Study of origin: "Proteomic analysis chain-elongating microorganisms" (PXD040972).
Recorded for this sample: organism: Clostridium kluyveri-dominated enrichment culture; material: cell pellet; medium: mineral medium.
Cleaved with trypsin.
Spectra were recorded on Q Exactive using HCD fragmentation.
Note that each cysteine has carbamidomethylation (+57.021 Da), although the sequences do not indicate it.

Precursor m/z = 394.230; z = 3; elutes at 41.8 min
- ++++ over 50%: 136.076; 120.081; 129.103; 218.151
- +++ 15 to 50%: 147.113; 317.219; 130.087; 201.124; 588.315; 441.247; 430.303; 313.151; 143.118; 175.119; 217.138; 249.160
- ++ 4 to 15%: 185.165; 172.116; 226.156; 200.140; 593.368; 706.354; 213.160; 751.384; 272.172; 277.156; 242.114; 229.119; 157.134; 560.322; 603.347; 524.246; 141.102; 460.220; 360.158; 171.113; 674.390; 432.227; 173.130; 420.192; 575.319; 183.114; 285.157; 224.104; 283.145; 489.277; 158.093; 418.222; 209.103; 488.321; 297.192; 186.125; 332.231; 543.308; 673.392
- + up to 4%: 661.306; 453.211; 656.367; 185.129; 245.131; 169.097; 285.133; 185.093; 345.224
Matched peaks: y1 = 147.113; y2 = 218.151; y3 = 317.219; y4 = 430.303; y5 = 593.368; b2 = 226.156; b5 = 441.247; b6 = 588.315; b7 = 751.384; y1-H2O = 129.103; y1-NH3 = 130.087; y2-H2O = 200.140; y2-NH3 = 201.124; a6 = 560.322; internal VA-CO = 143.118; internal VA = 171.113; internal PS = 185.093; internal IV-CO = 185.165; internal IV = 213.160; internal PSG-H2O = 224.104; internal PSG = 242.114; internal YI-CO = 249.160; internal YI = 277.156; internal PSGA = 313.151; internal PSGAF = 460.220; imm F = 120.081; imm Y = 136.076
Sequences that fit:
- KPSGAFYIVAK	very high, 99%
Mods: none
Formula: C57H89N13O14
Calculated monoisotopic mass: 1179.6652 Da
Intensity explained: 76%
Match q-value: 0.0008
Measured neutral mass: 1179.668 Da
Residues whose order the peaks leave open: K1-P2, S3-A5